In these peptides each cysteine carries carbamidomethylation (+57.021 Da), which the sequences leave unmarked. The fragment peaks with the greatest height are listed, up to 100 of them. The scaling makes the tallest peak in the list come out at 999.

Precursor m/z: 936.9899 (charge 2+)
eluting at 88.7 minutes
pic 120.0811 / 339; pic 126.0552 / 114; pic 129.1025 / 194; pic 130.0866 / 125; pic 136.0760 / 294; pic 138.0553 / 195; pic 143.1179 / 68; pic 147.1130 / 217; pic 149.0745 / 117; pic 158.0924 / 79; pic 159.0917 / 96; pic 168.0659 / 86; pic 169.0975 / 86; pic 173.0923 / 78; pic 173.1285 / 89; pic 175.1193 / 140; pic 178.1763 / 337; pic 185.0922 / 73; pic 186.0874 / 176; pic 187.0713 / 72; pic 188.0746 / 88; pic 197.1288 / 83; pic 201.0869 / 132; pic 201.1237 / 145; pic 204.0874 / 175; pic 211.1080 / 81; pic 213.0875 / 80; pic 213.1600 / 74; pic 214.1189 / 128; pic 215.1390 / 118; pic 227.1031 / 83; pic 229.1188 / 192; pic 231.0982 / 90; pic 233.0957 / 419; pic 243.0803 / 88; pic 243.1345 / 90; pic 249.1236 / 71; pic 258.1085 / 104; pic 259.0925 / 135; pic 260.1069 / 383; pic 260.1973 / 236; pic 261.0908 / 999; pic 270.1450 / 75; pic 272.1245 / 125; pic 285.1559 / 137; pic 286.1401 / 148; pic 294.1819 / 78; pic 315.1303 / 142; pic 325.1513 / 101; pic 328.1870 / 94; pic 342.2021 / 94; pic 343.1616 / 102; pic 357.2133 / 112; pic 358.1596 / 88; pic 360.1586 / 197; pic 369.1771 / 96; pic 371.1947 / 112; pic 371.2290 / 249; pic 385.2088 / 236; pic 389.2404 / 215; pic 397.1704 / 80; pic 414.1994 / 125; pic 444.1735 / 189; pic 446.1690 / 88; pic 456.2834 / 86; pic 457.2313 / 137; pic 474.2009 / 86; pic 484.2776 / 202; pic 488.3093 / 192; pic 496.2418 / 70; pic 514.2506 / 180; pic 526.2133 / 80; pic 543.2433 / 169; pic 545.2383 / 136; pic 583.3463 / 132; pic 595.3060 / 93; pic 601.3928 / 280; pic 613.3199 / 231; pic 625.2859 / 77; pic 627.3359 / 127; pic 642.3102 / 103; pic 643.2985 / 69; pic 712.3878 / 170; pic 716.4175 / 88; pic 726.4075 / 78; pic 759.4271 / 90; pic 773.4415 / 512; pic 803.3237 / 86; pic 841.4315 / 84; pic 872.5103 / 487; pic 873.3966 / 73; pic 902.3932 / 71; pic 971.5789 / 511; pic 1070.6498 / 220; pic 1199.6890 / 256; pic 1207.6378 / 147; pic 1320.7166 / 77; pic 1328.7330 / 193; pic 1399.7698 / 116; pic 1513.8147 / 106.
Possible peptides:
- MQ(+0.98)VNAEEVVVGDLVEIK	90%
Modified residues: deamidation on Q2; Calculated monoisotopic mass: 1871.9550 Da; Backbone bonds with an ion: 15 of 16; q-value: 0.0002; Neutral mass: 1871.965 Da; Order not shown by the fragments: M1-Q2
Marked peaks: {"y1-H2O": 129.1025, "y1-NH3": 130.0866, "y1": 147.1130, "a2": 233.0957, "b2-H2O": 243.0803, "y2": 260.1973, "b2": 261.0908, "int. VGD": 272.1245, "int. VNA": 285.1559, "int. GDL": 286.1401, "int. NAE": 315.1303, "int. EVV": 328.1870, "int. LVE": 342.2021, "int. Q(+0.98)VN": 343.1616, "int. EEV": 358.1596, "b3": 360.1586, "int. VVGD": 371.1947, "y3-H2O": 371.2290, "int. VGDL": 385.2088, "y3": 389.2404, "int. Q(+0.98)VNA": 414.1994, "int. NAEE": 444.1735, "int. EEVV": 457.2313, "b4": 474.2009, "y4": 488.3093, "b5": 545.2383, "y5": 601.3928, "y6": 716.4175, "y7": 773.4415, "b7": 803.3237, "y8": 872.5103, "b8": 902.3932, "y9": 971.5789, "y10": 1070.6498, "y11": 1199.6890, "y12": 1328.7330, "y13": 1399.7698, "y14": 1513.8147}

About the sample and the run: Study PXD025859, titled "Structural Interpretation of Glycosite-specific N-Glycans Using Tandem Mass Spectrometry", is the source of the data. Experimental condition: organism: Mus musculus; material: brain; treatment: sialidase. Proteins were proteolysed with trypsin. Measured on Orbitrap Fusion Lumos (HCD).